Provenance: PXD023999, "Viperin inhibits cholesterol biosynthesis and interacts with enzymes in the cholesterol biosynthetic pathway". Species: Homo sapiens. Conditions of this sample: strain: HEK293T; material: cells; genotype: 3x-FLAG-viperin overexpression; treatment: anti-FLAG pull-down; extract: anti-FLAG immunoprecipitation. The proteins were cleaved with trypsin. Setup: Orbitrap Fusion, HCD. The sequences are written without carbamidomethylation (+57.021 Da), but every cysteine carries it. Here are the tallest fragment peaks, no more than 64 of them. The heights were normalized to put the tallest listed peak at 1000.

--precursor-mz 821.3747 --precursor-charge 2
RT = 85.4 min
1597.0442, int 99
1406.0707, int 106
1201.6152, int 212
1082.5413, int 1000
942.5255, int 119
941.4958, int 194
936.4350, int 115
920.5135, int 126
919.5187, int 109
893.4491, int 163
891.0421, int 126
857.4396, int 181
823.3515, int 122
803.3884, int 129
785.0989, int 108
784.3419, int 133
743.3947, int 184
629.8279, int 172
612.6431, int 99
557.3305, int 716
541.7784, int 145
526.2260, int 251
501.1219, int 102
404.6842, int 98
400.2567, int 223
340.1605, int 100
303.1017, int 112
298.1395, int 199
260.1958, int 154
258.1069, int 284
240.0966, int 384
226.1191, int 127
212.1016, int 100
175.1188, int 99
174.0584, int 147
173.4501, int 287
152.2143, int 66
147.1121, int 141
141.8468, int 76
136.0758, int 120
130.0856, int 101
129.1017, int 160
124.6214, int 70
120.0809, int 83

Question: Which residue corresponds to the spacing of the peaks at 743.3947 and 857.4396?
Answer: Spacing 114.0449 -> asparagine (N), residue mass 114.0429.

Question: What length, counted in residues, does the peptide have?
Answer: Number of residues: 14.

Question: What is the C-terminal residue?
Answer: K = lysine.

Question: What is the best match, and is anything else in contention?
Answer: [Acetyl]-MEQEPQNGEPAEIK
ID confidence: 99%

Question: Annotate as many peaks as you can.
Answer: 129.1017 (y1-H2O); 130.0856 (y1-NH3); 147.1121 (y1); 174.0584 (b1); 260.1958 (y2); 298.1395 (internal-EPA); 303.1017 (b2); 340.1605 (internal-PQN); 526.2260 (internal-PQNGE); 541.7784 (y10^2+); 557.3305 (y5); 743.3947 (y7); 857.4396 (y8); 1082.5413 (y10)

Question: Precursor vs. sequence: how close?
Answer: Expected m/z 821.3749; deviation -0.2 ppm.

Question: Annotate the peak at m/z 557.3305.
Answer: The signal at m/z 557.3305 corresponds to y5, namely the last 5 residues (PAEIK), charge 1+.

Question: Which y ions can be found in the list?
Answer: y1, y2, y5, y7, y8 and y10.

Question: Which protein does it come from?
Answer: Spartin (SPART, Q8N0X7), residues 1 to 14.